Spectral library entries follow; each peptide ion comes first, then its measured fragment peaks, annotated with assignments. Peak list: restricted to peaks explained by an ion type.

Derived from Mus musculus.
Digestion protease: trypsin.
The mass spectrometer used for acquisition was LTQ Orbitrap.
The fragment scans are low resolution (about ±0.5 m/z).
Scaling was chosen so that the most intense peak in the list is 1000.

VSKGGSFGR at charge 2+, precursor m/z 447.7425
	175.09 = 132 = y1
	297.19 = 32 = b3-H2O
	315.27 = 40 = b3
	354.92 = 684 = y7 2+
	372.33 = 39 = b4
	398.24 = 359 = y8 2+
	411.36 = 59 = b5-H2O
	429.36 = 360 = b5
	438.91 = 472 = parent-H2O 2+
	523.50 = 149 = y5
	524.43 = 36 = y5 isotope
	580.43 = 1000 = y6
	581.52 = 242 = y6 isotope
	708.44 = 116 = y7
	709.49 = 44 = y7 isotope
	795.46 = 62 = y8
How sure: 99%

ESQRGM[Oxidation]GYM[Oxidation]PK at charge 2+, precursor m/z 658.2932
	244.10 = 166 = y2
	484.38 = 112 = b4-NH3
	593.69 = 198 = y10 2+
	649.46 = 1000 = parent-H2O 2+
	1072.28 = 245 = b9
	1073.39 = 97 = b9 isotope
How sure: 99%

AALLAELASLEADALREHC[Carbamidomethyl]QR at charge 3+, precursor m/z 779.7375
	569.52 = 68 = b6
	628.49 = 67 = y10 2+
	682.56 = 124 = b7
	683.61 = 47 = b7 isotope
	692.92 = 171 = y11 2+
	732.59 = 235 = y19 3+
	749.77 = 345 = y12 2+
	753.44 = 150 = b8
	754.55 = 64 = b8 isotope
	793.20 = 1000 = y13 2+
	828.64 = 745 = y14 2+
	885.28 = 650 = y6 or y15 2+
	949.79 = 997 = y16 2+
	984.90 = 238 = y17 2+
	1041.85 = 582 = y18 2+
	1098.03 = 47 = y19 2+
How sure: 99%

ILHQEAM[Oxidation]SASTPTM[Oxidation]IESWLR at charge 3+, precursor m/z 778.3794
	499.45 = 463 = b9 2+
	561.44 = 339 = y4
	574.95 = 779 = y9 2+
	625.41 = 247 = y10 2+
	690.46 = 328 = y5
	803.35 = 183 = y6
	887.01 = 263 = b16 2+
	1148.63 = 1000 = y9
	1149.64 = 679 = y9 isotope
	1185.60 = 269 = b11
How sure: 99%

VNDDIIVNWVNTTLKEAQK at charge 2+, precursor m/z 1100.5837
	475.22 = 165 = y4
	603.47 = 176 = y5
	653.38 = 123 = b6-NH3
	670.46 = 147 = b6
	716.64 = 175 = y6 or y12 2+
	769.57 = 122 = b7
	817.46 = 171 = y7
	822.67 = 257 = y14 2+
	879.10 = 368 = y15 2+
	918.68 = 169 = y8
	936.84 = 803 = y16 2+
	1027.54 = 159 = b18 2+
	1032.52 = 744 = y9
	1069.67 = 276 = b9
	1070.73 = 144 = b9 isotope
	1091.54 = 247 = parent-H2O 2+
	1092.53 = 895 = parent-NH3 2+
	1131.70 = 514 = y10
	1132.76 = 265 = y10 isotope
	1282.49 = 126 = b11
	1317.75 = 453 = y11
	1318.70 = 339 = y11 isotope
	1431.67 = 1000 = y12
	1432.76 = 802 = y12 isotope
	1530.85 = 571 = y13
	1531.72 = 613 = y13 isotope
	1643.90 = 220 = y14
	1855.03 = 159 = b16
	1856.00 = 177 = b16 isotope
How sure: 99%